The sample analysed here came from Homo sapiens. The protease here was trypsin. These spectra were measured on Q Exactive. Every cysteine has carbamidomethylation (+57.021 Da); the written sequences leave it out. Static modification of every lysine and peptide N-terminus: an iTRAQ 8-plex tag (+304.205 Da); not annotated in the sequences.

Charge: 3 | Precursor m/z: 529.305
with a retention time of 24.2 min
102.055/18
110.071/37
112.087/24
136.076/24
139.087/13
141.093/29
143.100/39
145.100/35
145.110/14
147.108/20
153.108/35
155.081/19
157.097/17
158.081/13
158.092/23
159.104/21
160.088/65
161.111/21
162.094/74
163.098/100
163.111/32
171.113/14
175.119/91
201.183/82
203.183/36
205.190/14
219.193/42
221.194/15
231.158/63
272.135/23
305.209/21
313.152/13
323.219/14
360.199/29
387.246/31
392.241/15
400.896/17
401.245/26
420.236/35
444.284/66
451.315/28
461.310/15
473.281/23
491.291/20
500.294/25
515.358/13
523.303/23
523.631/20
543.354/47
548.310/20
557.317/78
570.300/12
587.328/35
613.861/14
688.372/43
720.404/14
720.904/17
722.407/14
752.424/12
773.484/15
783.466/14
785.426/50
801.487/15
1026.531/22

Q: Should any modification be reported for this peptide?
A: No modification to report.

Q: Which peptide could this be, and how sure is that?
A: RVPGSPTNLANR (99%)

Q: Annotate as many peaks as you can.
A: 175.119: y1, 360.199: y3, 473.281: y4, 587.328: y5, 688.372: y6, 785.426: y7, 1026.531: y10, 461.310: b1, 231.158: b1(2+), 801.487: b5, 401.245: b5(2+), 500.294: b7(2+), 557.317: b8(2+), 613.861: b9(2+), 158.092: y1-17, 272.135: y2-17, 570.300: y5-17, 543.354: b2-17, 392.241: b5-18(2+), 491.291: b7-18(2+), 548.310: b8-18(2+), 523.303: precursor-18(3+), 523.631: precursor-17(3+), 313.152: PTN internal, 112.087: immonium R-17

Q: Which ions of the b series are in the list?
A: b1, b5, b7, b8 and b9.

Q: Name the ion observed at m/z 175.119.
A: The ion y1 accounts for m/z 175.119: the last residue (R), charge 1+.

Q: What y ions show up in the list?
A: y1, y3, y4, y5, y6, y7 and y10.

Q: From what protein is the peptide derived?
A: Basement membrane-specific heparan sulfate proteoglycan core protein (HSPG2, P98160), residues 3708 to 3719.